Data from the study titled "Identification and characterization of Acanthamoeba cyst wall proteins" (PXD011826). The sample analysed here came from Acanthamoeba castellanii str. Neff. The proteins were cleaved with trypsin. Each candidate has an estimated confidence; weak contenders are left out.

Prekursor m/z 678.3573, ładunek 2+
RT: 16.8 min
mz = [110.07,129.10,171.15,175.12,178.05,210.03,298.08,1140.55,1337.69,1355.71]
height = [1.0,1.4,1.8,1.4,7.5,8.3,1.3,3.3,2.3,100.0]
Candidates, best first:
#1 VVSQYREVYGR - 60%
Observed mass: 1354.700 Da
Interpreted peaks:
ion	m/z
a2+	171.15
y1+	175.12
y9-NH3+	1140.55
precursor+	1355.71